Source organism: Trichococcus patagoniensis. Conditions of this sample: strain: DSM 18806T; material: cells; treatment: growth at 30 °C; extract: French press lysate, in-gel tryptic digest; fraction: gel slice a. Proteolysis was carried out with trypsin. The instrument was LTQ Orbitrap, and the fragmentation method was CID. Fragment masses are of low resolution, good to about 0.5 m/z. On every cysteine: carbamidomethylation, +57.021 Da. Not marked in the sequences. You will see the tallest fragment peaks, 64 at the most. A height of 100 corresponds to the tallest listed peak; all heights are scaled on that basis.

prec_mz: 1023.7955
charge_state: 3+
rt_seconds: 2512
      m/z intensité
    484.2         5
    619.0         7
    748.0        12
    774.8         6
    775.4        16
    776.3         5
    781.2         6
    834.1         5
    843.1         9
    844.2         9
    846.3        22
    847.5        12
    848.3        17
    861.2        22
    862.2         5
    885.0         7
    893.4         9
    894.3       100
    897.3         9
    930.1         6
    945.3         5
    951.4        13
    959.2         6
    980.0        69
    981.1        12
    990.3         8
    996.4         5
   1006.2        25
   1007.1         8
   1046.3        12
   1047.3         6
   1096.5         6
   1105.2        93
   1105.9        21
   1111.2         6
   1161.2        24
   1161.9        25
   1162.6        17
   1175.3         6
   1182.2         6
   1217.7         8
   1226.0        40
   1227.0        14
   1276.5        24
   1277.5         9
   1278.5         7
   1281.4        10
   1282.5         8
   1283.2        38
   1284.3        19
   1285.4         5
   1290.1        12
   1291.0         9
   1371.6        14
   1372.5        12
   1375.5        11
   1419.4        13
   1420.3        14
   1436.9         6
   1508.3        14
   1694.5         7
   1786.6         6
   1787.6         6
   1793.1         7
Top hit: TPEYQELYSGDPQWVTESIAGM[Dioxidation]AHDGR (fairly high)
PTMs: dioxidation on M22; Molecular formula: C132H193N35O48S; Monoisotopic mass: 3068.3458 Da; Precursor error: +6.1 ppm; Share of listed intensity explained: 74%; From protein: Formate acetyltransferase (C8U37_10827, A0A2T5IKY9); Residues: 309-335; Organism: Trichococcus patagoniensis; Measured neutral mass: 3068.365 Da; Stretches of unproven order: P2-E3, Y8-S9, P12-Q13, A20-A23, H24-D25, G26-R27
Peak labels:
ion	m/z
y16++	894.3
y20++	1105.2
y18++	980.0
y22++	1226.0
b11	1283.2
b8-H2O	1006.2
y21++	1161.9
y12	1276.5
y8	846.3
b7	861.2
b11 iso1	1284.3
b14++	848.3
b13	1508.3
y24++	1371.6
y17++	951.4
b25++	1419.4
y23++	1290.1
b6	748.0
y8 iso1	847.5
y10	1046.3
y13	1375.5
b7-H2O	843.1
y12 iso1	1277.5
b15++	897.3
y26+++	990.3
b5	619.0
b14	1694.5
y16	1786.6
b9	1111.2
y16 iso1	1787.6
y14++	781.2
y21+++	774.8
y10 iso1	1047.3
y11	1175.3
y9	959.2
a8	996.4
b7 iso1	862.2
y4	484.2